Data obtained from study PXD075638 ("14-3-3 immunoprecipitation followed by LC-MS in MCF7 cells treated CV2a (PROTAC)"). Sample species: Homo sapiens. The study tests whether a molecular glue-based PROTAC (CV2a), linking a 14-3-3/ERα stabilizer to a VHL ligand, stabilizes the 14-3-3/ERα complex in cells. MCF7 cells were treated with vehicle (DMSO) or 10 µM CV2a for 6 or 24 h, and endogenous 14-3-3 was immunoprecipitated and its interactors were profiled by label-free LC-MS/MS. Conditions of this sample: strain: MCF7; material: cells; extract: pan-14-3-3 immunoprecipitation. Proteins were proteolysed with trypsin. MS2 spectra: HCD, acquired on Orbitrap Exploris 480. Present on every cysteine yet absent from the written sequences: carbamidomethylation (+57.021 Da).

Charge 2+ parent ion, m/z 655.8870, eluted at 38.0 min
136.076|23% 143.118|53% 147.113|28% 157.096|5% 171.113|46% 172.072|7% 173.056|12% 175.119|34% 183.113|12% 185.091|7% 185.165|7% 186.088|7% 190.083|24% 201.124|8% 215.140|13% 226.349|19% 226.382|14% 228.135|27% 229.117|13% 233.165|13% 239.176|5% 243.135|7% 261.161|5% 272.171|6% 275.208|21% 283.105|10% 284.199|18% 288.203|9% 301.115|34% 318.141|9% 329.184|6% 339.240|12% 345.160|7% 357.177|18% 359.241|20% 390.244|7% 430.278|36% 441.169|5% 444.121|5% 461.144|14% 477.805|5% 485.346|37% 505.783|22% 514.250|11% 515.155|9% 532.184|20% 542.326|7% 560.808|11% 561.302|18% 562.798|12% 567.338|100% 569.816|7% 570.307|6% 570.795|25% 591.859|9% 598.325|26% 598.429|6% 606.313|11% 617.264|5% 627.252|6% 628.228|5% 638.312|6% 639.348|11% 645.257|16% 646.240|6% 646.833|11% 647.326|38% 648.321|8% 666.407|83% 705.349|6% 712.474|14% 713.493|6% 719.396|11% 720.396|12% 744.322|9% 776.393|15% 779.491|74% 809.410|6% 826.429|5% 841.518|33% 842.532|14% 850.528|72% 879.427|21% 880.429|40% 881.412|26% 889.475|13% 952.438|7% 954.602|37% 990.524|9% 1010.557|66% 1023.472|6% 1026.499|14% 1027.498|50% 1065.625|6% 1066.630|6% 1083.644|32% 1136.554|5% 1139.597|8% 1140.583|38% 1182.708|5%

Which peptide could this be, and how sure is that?
GAVELENLPLKK [confident]

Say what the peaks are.
y1 at 147.113, b3 at 228.135, y2 at 275.208, a4 at 329.184, b4 at 357.177, y8 2+ at 477.805, y4 at 485.346, y9 2+ at 542.326, y10 2+ at 591.859, y5 at 598.429, y6 at 712.474, b8-NH3 at 809.410, b8 at 826.429, y7 at 841.518, y8 at 954.602, y9-H2O at 1065.625, y9-H2O M+1 at 1066.630, y9 at 1083.644, y10 at 1182.708

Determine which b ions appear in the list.
b3, b4 and b8.

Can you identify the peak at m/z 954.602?
Ion: y8. m/z: 954.602. Corresponds to the last 8 residues (LENLPLKK), charge 1+.

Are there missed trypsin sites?
1, after K11.